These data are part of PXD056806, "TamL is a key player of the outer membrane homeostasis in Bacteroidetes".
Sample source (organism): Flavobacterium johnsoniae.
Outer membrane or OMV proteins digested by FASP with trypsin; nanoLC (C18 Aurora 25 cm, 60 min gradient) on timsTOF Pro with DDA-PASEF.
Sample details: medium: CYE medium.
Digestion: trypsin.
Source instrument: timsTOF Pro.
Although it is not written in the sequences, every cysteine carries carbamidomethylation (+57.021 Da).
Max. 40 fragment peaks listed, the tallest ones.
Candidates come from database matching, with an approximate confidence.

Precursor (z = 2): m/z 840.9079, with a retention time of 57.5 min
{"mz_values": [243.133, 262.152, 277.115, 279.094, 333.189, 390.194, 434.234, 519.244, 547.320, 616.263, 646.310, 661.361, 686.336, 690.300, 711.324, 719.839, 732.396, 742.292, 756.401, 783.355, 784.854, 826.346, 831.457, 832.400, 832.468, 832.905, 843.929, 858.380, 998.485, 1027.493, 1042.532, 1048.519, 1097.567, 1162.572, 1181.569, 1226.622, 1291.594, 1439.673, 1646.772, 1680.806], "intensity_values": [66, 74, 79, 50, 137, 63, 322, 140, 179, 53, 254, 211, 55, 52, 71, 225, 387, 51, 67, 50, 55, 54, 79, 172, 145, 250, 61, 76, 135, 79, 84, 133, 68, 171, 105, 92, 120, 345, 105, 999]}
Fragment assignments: p (1680.806); y7 (732.396); y4 (434.234); y12++ (646.310); p-NH3++ isotope (832.905); y13++ (719.839); y6 (661.361); y5 (547.320); p-NH3++ (832.400); y11 (1162.572); b4 (519.244); y3 (333.189); y10 (1048.519); y12 (1291.594); y8 (831.457); y2 (262.152); y13-NH3++ (711.324); b2 (243.133); b5-NH3 (616.263); b6 (690.300)
Rank 1: IEFENGCVANLTASR
Match probability: 99%
Modifications: only the fixed ones
Chemical formula: C70H113N21O25S
Bond coverage: 12 of 14
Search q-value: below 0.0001
Precursor neutral mass: 1679.801 Da
Order not shown by the fragments: I1-E2, S14-R15